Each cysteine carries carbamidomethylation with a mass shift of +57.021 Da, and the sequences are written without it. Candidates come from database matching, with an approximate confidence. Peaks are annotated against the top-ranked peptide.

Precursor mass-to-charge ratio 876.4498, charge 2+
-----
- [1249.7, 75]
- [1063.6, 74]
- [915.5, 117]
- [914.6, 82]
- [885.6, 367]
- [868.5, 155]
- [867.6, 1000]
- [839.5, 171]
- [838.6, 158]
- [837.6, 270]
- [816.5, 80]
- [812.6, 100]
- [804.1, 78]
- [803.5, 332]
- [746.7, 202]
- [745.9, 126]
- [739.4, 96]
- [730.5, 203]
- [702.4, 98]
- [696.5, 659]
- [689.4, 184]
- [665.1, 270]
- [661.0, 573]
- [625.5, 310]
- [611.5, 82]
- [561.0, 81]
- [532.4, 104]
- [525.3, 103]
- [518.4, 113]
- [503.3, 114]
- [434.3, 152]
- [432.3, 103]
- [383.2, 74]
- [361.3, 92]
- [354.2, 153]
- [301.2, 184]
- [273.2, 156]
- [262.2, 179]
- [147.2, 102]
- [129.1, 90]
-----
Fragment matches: {"b13++": 696.5, "b12++": 661.0, "y9": 885.6, "b15++": 803.5, "b11++": 625.5, "b6": 730.5, "y7": 689.4, "y2": 262.2, "a7": 839.5, "b14++": 745.9, "y5": 503.3, "b9++": 532.4, "y4": 432.3, "y1": 147.2, "a6": 702.4, "y3": 361.3, "a1 or y1-H2O": 129.1, "b10++": 561.0, "b11": 1249.7, "b9": 1063.6}
Putative IDs:
#1 RTEETLHPVGEAAVDK	0.99
Modified residues: none | Error: +0.0 ppm | From protein: Propionyl-CoA carboxylase beta chain (MSMEG_1813, A0QTE7) | Position in protein: 28-43 | Species: Mycolicibacterium smegmatis | Measured neutral mass: 1750.885 Da | Order not fixed by the main ion series: R1-L6, P8-V9

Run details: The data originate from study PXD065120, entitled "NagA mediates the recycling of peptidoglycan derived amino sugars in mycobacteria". In terms of species, the sample is from Mycolicibacterium smegmatis. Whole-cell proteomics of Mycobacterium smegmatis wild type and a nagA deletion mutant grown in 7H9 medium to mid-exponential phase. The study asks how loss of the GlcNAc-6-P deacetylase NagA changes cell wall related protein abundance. Sample details: material: whole cells; medium: Middlebrook 7H9; time: mid-exponential phase (OD600 0.8); genotype: wild type. Digested with trypsin. Data acquired on Orbitrap Fusion. Low-resolution MS/MS; allow 0.5 m/z on fragment masses.